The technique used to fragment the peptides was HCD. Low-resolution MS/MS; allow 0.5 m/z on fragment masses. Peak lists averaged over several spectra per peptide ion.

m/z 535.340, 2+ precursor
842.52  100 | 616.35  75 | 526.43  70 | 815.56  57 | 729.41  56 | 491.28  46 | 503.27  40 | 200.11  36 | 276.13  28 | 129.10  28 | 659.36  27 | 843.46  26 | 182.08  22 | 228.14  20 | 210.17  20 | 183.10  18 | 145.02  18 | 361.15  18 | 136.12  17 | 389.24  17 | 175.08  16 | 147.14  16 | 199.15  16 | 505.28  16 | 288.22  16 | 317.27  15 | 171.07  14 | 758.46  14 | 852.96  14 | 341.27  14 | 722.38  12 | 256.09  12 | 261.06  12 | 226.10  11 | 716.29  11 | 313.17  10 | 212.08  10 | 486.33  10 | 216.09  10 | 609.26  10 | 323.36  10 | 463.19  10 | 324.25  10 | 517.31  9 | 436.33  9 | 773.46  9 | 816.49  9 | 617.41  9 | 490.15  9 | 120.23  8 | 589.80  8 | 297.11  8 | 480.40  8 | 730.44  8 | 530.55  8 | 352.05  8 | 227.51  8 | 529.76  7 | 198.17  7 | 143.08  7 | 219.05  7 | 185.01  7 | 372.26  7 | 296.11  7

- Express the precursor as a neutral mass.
  That works out to 1068.665 Da: (m/z − 1.00728) × 2.

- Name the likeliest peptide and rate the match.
  QVLLLNTIR
Posterior probability: 99%
Close rivals: none

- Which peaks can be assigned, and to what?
  y7 at 842.52; y5 at 616.35; prec-H2O++ at 526.43; y6 at 729.41; y4 at 503.27; a2 at 200.11; y7 M+1 at 843.46; b2 at 228.14; b2-H2O at 210.17; y3 at 389.24; y1 at 175.08; y2 at 288.22; b3 at 341.27; a3 at 313.17; b4-H2O at 436.33; y5 M+1 at 617.41; y6 M+1 at 730.44; y3-NH3 at 372.26

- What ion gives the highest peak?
  At m/z 842.52 the ion is y7, which denotes the last 7 residues (LLLNTIR), charge 1+.

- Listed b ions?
  b2 and b3.

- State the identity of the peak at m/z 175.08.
  It is y1 at m/z 175.08: the last residue (R), charge 1+.